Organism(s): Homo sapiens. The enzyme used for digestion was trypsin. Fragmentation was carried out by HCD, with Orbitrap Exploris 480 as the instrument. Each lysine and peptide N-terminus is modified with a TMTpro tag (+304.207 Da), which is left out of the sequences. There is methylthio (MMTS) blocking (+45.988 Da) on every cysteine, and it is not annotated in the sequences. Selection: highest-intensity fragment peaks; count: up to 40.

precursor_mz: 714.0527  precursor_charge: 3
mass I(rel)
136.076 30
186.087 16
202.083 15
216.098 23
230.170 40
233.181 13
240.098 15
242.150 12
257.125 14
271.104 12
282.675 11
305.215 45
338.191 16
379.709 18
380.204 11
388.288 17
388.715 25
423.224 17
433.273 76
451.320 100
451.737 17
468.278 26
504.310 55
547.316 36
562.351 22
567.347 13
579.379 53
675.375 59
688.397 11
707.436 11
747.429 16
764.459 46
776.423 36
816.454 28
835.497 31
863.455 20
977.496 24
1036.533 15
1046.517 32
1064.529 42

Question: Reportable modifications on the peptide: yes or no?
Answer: None.

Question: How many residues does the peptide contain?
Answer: Peptide length = 15 residues.

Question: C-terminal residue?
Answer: Residue: lysine (K).

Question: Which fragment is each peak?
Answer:
451.320 y1 +K
579.379 y2 +Q
707.436 y3 +Q
764.459 y4 +G
835.497 y5 +A
433.273 b1 +Q
547.316 b2 +N
675.375 b3 +Q
776.423 b4 +T
863.455 b5 +S
977.496 b7 +GG
1064.529 b8 +S
562.351 y2-NH3
747.429 y4-NH3
1046.517 b8-H2O
1036.533 a8
186.087 int GQ
202.083 int SGG
242.150 int LQ
257.125 int QQ
305.215 tag ion

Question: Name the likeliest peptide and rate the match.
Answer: QNQTSGGSLQAGQQK, 0.99

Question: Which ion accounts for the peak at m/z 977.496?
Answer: m/z 977.496, ion b7, the first 7 residues (QNQTSGG), charge 1+.

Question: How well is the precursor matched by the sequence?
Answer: Theoretical m/z = 714.0583, thus error = -7.8 ppm.